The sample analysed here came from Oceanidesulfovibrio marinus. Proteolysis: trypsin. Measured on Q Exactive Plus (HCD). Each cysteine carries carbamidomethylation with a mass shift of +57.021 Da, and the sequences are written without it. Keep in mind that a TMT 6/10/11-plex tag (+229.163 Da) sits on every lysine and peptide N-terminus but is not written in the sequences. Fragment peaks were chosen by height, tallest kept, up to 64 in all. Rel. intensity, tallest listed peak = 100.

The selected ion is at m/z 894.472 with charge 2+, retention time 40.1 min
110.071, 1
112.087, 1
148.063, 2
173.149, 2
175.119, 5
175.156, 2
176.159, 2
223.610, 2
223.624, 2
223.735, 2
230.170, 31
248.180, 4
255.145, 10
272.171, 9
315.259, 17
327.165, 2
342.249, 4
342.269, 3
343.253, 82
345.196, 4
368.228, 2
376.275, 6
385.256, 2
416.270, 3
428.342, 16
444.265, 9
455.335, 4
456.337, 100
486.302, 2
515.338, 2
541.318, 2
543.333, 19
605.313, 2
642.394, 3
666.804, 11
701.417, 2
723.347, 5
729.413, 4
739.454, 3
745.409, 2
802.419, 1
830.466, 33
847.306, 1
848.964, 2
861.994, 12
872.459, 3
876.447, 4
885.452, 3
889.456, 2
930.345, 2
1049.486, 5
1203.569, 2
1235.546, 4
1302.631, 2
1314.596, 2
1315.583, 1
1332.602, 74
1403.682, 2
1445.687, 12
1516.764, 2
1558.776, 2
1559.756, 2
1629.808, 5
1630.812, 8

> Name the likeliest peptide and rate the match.
LIPGECSCGVTLPR (99%)

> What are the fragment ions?
112.087,imm. R-NH3
175.119,y1+
230.170,whole tag
255.145,y2-NH3+
272.171,y2+
315.259,a1+
343.253,b1+
368.228,y3-NH3+
385.256,y3+
428.342,a2+
456.337,b2+
486.302,y4+
642.394,y6+
666.804,y12++
723.347,y13++
739.454,b5+
802.419,y7+
889.456,y8+
1049.486,y9+
1203.569,b9+
1235.546,y11+
1302.631,b10+
1314.596,y12-H2O+
1315.583,y12-NH3+
1332.602,y12+
1403.682,b11+
1445.687,y13+
1516.764,b12+

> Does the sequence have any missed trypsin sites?
No, none.

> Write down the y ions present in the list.
y1, y2, y3, y4, y6, y7, y8, y9, y11, y12 and y13.